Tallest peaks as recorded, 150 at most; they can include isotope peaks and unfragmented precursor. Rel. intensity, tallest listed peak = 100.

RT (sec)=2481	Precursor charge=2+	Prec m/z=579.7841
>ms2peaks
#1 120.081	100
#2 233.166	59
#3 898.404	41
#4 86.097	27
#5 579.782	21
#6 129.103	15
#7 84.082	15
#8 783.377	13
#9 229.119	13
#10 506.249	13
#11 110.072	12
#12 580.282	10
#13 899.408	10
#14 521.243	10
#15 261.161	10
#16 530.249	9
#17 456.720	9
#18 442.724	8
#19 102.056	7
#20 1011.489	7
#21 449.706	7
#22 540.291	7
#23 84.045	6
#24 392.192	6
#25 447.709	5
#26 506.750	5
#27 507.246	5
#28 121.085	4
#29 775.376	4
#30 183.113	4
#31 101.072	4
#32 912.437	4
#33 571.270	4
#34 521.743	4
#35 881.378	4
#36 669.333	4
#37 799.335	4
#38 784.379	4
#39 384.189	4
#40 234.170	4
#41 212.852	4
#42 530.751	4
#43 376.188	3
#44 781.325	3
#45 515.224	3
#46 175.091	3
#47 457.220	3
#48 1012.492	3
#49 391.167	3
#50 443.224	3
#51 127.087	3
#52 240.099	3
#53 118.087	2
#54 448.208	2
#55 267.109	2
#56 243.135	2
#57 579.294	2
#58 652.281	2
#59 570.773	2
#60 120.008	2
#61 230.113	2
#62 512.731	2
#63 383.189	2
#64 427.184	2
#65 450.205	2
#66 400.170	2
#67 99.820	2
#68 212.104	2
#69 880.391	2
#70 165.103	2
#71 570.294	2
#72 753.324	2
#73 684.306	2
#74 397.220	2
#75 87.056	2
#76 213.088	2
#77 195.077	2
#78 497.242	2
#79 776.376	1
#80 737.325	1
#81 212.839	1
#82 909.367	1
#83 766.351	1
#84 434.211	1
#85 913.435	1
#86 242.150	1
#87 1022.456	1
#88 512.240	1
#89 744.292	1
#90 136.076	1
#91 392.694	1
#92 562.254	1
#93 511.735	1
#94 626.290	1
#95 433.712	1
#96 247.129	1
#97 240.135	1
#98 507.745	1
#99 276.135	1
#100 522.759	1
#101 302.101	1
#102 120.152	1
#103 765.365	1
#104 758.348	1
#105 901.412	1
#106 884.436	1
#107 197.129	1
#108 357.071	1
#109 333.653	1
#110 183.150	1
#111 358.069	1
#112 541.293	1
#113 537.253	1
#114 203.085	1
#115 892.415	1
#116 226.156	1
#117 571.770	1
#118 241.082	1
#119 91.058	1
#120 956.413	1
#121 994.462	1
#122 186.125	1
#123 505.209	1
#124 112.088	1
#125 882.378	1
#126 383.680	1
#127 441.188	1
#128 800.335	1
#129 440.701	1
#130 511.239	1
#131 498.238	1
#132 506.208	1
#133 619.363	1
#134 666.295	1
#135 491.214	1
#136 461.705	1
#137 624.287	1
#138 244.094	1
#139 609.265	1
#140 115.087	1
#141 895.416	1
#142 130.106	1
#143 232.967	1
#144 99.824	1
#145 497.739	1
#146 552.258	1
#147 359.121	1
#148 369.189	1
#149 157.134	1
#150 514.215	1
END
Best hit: FLDNERHEV
Estimated confidence: secure
Mods: none
Explained intensity: 73%
Cleavages seen: 8 of 8
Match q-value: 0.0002
Measured neutral mass: 1157.554 Da
Assigned peaks: 118.087 y(1), 247.129 y(2), 384.189 y(3), 540.291 y(4), 669.333 y(5), 783.377 y(6), 392.192 y(6)^2, 898.404 y(7), 449.706 y(7)^2, 1011.489 y(8), 506.249 y(8)^2, 261.161 b(2), 376.188 b(3), 775.376 b(6), 912.437 b(7), 456.720 b(7)^2, 521.243 b(8)^2, 229.119 y(2)-H2O, 765.365 y(6)-H2O, 766.351 y(6)-NH3, 383.189 y(6)-H2O^2, 383.680 y(6)-NH3^2, 880.391 y(7)-H2O, 881.378 y(7)-NH3, 440.701 y(7)-H2O^2, 441.188 y(7)-NH3^2, 994.462 y(8)-NH3, 497.242 y(8)-H2O^2, 758.348 b(6)-NH3, 895.416 b(7)-NH3, 512.240 b(8)-H2O^2, 512.731 b(8)-NH3^2, 233.166 a(2), 884.436 a(7), 570.773 prec-H2O^2, 571.270 prec-NH3^2, 579.782 prec^2, 244.094 internal-NE, 267.109 internal-HE, 359.121 internal-DNE, 515.224 internal-DNER, 537.253 internal-NERH, 552.258 internal-ERHE, 84.045 imm. E-H2O, 86.097 imm. L/I, 87.056 imm. N, 102.056 imm. E, 110.072 imm. H, 112.088 imm. R-NH3, 120.081 imm. F, 121.085 imm. F iso1, 234.170 a(2) iso1, 392.694 y(6)^2 iso1, 450.205 y(7)^2 iso1, 457.220 b(7)^2 iso1, 497.739 y(8)-H2O^2 iso1, 498.238 y(8)-H2O^2 iso2, 506.750 y(8)^2 iso1, 521.743 b(8)^2 iso1, 541.293 y(4) iso1, 571.770 prec-NH3^2 iso1, 580.282 prec^2 iso1, 776.376 b(6) iso1, 784.379 y(6) iso1, 882.378 y(7)-NH3 iso1, 899.408 y(7) iso1, 913.435 b(7) iso1, 1012.492 y(8) iso1

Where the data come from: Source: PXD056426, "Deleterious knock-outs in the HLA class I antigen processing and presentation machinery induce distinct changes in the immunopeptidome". Biological source: Homo sapiens. The study examines how knocking out single genes of the HLA class I antigen processing and presentation machinery (B2M, TAP1, TAP2, TAPBP, IRF2, PDIA3, ERAP1, GANAB, SPPL3, CANX, CALR) in isogenic HAP1 cells changes the presented immunopeptidome compared with wild type cells. Three biological replicates per clone were immunoprecipitated for HLA-I peptides and measured by DDA and DIA, alongside shotgun proteomics. Recorded for this sample: strain: HAP1; material: cultured cells; extract: HLA class I immunopeptides (W6/32 immunoprecipitation). Peptides analyzed as is, no protease digest. The fragmentation method was HCD, and the measurements were made on Q Exactive HF.